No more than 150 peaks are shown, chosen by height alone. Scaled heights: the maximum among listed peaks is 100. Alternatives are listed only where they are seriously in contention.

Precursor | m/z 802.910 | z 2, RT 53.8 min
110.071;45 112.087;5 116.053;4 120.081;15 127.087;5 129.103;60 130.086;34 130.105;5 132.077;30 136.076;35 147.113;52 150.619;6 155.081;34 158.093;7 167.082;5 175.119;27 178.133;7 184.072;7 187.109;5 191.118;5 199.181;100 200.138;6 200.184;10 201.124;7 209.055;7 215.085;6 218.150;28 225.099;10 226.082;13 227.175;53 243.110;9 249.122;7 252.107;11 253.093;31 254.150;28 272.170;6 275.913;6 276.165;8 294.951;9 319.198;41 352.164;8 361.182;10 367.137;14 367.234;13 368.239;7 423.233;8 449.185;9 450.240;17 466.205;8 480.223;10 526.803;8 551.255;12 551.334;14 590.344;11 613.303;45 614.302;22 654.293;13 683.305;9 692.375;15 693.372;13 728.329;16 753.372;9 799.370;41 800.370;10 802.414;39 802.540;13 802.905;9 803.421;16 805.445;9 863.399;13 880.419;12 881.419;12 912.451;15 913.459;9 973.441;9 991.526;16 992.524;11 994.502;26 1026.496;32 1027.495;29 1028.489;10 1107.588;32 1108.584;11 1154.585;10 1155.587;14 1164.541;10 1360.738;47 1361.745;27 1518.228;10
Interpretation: LIVDHNIADYMTAK isolated at M+1
Reliability: good, 90%
Molecular formula: C71H114N18O22S | Matched intensity: 59% | Bonds covered: 10 of 13 | Order not fixed by the main ion series: V3-H5
Fragment matches: {"147.113": "y1 +K", "218.150": "y2 +A", "319.198": "y3 +T", "450.240": "y4 +M", "613.303": "y5 +Y", "728.329": "y6 +D", "799.370": "y7 +A", "912.451": "y8 +I", "1026.496": "y9 +N", "227.175": "b2 +LI", "692.375": "b6", "991.526": "b9 +IAD", "1154.585": "b10 +Y", "129.103": "y1-H2O", "130.086": "y1-NH3", "200.138": "y2-H2O", "201.124": "y2-NH3", "199.181": "a2", "802.414": "parent++", "225.099": "internal DH-CO", "252.107": "internal HN", "253.093": "internal DH", "352.164": "internal VDH", "367.137": "internal DHN", "466.205": "internal VDHN", "480.223": "internal DHNI", "110.071": "immonium H", "136.076": "immonium Y", "130.105": "y1-H2O 13C", "200.184": "a2 13C", "614.302": "y5 13C", "693.372": "b6 13C", "800.370": "y7 13C", "913.459": "y8 13C", "992.524": "b9 13C", "1027.495": "y9 13C", "1028.489": "y9 13C2", "1155.587": "b10 13C"}

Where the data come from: The material is from Homo sapiens. Proteolysis: trypsin. Fragmentation method: HCD.